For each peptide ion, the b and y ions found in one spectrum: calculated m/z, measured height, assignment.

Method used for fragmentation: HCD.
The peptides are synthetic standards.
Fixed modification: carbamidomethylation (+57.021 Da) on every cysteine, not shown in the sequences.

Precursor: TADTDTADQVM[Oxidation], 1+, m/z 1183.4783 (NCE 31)
166.053/340 <y1>
173.092/130 <b2>
265.122/999 <y2>
288.119/500 <b3>
389.167/380 <b4>
393.180/280 <y3>
504.194/799 <b5>
508.207/290 <y4>
605.241/390 <b6>
676.278/569 <b7>
791.305/500 <b8>
919.364/529 <b9>
1018.432/260 <b10>

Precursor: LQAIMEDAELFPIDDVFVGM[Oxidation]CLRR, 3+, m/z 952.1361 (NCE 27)
175.119/38 <y1>
242.150/771 <b2>
313.187/999 <b3>
426.271/164 <b4>
557.312/38 <b5>
577.302/51 <y9²⁺>
634.816/51 <y10²⁺>
686.354/25 <b6>
797.397/202 <y13²⁺>
801.381/25 <b7>
870.932/215 <y14²⁺>
872.418/101 <b8>
927.474/164 <y15²⁺>
991.995/139 <y16²⁺>
1001.461/38 <b9>
1027.514/164 <y17²⁺>
1054.528/38 <y8>
1085.027/202 <y18²⁺>
1114.545/25 <b10>
1149.548/202 <y19²⁺>
1153.597/38 <y9>
1215.068/367 <y20²⁺>
1268.624/38 <y10>
1271.611/101 <y21²⁺>
1307.129/202 <y22²⁺>

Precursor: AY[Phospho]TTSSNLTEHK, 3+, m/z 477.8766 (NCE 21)
147.113/60 <y1>
257.635/40 <y4²⁺>
284.172/110 <y2>
314.177/50 <y5²⁺>
315.074/290 <b2>
371.198/150 <y6²⁺>
413.214/130 <y3>
414.714/130 <y7²⁺>
416.122/110 <b3>
458.230/60 <y8²⁺>
508.754/180 <y9²⁺>
514.262/999 <y4>
517.169/110 <b4>
559.278/679 <y10²⁺>
604.201/40 <b5>
627.346/320 <y5>
643.258/130 <b11²⁺>
680.793/260 <y11²⁺>
691.233/40 <b6>
741.389/130 <y6>
805.276/350 <b7>
915.453/60 <y8>